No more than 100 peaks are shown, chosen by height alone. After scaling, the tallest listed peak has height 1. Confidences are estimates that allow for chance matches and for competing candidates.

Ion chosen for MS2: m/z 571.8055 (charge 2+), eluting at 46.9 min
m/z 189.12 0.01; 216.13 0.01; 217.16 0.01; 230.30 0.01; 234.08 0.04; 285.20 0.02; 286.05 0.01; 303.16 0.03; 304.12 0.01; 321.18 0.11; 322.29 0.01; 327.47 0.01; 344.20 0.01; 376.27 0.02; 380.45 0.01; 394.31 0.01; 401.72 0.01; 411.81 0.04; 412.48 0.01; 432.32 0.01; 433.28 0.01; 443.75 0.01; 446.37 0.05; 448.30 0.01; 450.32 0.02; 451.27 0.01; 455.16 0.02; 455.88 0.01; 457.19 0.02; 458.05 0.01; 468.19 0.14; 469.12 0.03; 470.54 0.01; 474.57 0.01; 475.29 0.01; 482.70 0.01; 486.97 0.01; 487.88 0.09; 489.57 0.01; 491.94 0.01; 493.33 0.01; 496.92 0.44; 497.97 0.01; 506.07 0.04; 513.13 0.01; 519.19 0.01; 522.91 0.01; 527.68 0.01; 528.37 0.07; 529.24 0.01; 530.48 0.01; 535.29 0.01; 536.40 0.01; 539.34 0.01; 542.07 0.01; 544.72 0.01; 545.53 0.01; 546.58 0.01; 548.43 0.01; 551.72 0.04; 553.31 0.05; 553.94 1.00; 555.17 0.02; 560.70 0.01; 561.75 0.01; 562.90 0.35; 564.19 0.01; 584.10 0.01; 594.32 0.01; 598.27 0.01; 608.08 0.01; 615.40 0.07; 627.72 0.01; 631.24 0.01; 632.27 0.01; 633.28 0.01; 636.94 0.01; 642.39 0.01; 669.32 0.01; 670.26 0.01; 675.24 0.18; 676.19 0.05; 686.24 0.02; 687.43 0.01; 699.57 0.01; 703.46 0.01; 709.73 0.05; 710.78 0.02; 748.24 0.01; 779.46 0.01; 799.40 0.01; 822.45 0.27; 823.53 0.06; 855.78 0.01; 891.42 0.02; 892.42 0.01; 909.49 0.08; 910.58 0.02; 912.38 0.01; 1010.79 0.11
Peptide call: [+229.1629]-NIAFFSTN
P(correct): 0.99
Other possibilities: none close
Molecular formula: C50[13C]4H80N11[15N]O15
Mass error: -0.5 ppm
Cleavages seen: 5 of 7
Precursor neutral mass: 1141.596 Da
Termini: one end was not made by the enzyme
Peaks accounted for: {"234.08": "y2+", "303.16": "y3-H2O+", "321.18": "y3+", "457.19": "b2+", "458.05": "b2+ M+1", "468.19": "y4+", "469.12": "y4+ M+1", "528.37": "b3+", "529.24": "b3+ M+1", "562.90": "p-H2O++", "615.40": "y5+", "675.24": "b4+", "676.19": "b4+ M+1", "822.45": "b5+", "823.53": "b5+ M+1", "909.49": "b6+", "910.58": "b6+ M+1"}

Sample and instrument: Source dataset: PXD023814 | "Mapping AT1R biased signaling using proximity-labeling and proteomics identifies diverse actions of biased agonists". Sample: Homo sapiens. Sample conditions: material: cells (streptavidin-enriched proximity-labeled proteins); genotype: doxycycline-inducible AT1R-APEX overexpression; extract: biotin-streptavidin enrichment; method: TMT multiplexed labeling, Orbitrap. Protein cleavage by trypsin. The experiment used CID for fragmentation. Fragments were measured at unit resolution, so match them within 0.5 m/z.